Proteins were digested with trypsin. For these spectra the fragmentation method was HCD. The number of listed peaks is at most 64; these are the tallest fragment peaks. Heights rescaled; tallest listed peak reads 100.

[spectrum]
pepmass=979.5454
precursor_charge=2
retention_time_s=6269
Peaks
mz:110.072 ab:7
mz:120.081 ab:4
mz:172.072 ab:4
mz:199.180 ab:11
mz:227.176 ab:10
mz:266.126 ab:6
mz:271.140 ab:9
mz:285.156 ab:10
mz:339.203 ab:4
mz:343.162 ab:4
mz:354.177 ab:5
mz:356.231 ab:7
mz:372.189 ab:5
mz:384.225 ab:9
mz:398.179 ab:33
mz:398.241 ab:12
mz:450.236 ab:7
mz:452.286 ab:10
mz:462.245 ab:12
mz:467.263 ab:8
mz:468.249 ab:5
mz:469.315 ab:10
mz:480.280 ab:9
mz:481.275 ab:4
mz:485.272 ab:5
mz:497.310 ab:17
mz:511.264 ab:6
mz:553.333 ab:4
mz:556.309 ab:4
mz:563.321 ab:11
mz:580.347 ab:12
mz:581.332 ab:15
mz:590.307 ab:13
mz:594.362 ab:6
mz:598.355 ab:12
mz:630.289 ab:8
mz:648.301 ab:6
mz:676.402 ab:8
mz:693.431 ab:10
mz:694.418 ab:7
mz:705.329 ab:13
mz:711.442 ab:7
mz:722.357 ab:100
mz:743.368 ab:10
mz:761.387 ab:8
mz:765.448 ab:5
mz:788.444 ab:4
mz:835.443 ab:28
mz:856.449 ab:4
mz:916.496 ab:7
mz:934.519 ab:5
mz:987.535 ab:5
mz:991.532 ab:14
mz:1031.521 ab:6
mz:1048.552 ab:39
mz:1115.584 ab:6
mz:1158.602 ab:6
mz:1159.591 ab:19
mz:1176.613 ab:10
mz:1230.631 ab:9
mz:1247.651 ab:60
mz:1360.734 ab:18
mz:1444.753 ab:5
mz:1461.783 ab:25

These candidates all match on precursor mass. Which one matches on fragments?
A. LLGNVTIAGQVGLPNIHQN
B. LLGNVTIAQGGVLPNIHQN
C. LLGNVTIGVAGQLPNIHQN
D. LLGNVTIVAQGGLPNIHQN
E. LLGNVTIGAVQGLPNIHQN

Pick B, LLGNVTIAQGGVLPNIHQN.

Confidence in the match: 0.99
Matched peaks:
- y3, 398.179
- y4, 511.264
- y6, 722.357
- y7, 835.443
- y8, 934.519
- y9, 991.532
- y10, 1048.552
- y11, 1176.613
- y12, 1247.651
- y13, 1360.734
- y14, 1461.783
- b2, 227.176
- b4, 398.241
- b5, 497.310
- b6, 598.355
- b7, 711.442
- y6-NH3, 705.329
- y10-NH3, 1031.521
- y11-NH3, 1159.591
- y12-NH3, 1230.631
- y14-NH3, 1444.753
- b5-NH3, 480.280
- b6-H2O, 580.347
- b6-NH3, 581.332
- b7-H2O, 693.431
- b7-NH3, 694.418
- b8-NH3, 765.448
- a2, 199.180
- a5, 469.315
- internal GN, 172.072
- internal HQ, 266.126
- internal GNV, 271.140
- internal LGN, 285.156
- internal GNVT, 372.189
- internal LGNV, 384.225
- internal PNIH, 462.245
- internal PNIHQ, 590.307
- imm. H, 110.072